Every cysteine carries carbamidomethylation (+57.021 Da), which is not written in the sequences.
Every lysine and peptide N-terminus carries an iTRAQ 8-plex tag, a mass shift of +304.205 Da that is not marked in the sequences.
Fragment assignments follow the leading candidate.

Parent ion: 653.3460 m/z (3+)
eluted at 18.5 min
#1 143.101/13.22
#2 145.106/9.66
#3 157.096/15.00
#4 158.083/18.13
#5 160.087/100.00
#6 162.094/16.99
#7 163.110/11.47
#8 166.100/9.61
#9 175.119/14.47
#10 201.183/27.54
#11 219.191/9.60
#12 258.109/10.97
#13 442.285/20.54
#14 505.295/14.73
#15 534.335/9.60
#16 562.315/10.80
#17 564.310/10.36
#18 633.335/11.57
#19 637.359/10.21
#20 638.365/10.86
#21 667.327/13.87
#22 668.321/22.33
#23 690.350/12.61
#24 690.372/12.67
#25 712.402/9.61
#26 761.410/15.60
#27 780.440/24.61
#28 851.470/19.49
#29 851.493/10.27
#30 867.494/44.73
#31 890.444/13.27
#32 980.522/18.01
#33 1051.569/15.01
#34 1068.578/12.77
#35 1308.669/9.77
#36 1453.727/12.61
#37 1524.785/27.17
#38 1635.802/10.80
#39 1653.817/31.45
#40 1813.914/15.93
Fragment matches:
175.119: y1 +R
442.285: y4 +PLG
1068.578: y11
1453.727: y16
1524.785: y17 +A
505.295: b2 +EA
562.315: b3 +G
690.372: b5 +AG
761.410: b6 +A
890.444: b7 +E
780.440: y8-NH3
851.493: y9-NH3
980.522: y10-NH3
1051.569: y11-NH3
1308.669: y14-NH3
690.350: y15-NH3^2
258.109: internal GAE
Best candidate: EAGAGAEAEAGAARPLGR - 0.90
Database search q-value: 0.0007; Organism: Mus musculus; Precursor neutral mass: 1957.016 Da; Order not shown by the fragments: A4-G5, A8-R14, P15-G17

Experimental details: The origin of the sample is Mus musculus. Cell pellets after 24 h inhibitor or DMSO treatment; tryptic digestion, iTRAQ 8-plex labelling, peptide fractionation, LC-MS/MS on TripleTOF 5600, quantification with ProteinPilot. Conditions of this sample: material: cultured fibroblast cells; time: 24 h treatment; medium: DMEM with 10% fetal bovine serum; mixed in run: normal NIH-3T3 and Ras-transformed NIH-3T3 cells treated with vehicle (DMSO), geldanamycin, PU-H71 or pochoxime A. For digestion, trypsin was used. The data come from TripleTOF 5600.